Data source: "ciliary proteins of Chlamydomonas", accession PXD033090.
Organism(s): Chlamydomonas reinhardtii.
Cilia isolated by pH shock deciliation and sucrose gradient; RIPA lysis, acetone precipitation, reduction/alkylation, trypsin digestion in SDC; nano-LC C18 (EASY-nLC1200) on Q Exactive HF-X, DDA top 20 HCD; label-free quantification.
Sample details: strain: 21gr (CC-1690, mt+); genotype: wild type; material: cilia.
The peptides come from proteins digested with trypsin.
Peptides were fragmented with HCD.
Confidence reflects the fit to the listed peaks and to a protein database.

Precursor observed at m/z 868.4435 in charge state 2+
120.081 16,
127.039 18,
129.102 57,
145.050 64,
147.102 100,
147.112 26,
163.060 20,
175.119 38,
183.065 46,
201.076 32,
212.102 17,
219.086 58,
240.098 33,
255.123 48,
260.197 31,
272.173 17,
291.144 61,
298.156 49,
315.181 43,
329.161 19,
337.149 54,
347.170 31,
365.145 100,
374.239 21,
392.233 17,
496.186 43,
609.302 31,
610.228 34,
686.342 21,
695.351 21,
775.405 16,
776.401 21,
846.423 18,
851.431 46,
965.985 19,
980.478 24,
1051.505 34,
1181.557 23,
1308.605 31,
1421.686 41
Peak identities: 175.12 y1, 695.35 y6, 851.43 y8, 980.48 y9, 1051.51 y10, 1308.61 y12, 1421.69 y13, 775.41 y14++, 315.18 b2, 776.40 y7-H2O, 298.16 b2-NH3
Best candidate: WKLEQAEGVYASAQR
Match probability: 0.99
PTMs: none
Theoretical neutral mass: 1734.8689 Da
Precursor mass error: +2.0 ppm
Explained intensity: 25%
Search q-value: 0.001
Source protein: EFHB C-terminal EF-hand domain-containing protein (CHLRE_18g749947v5, A0A2K3CNK8)
Location: 93-107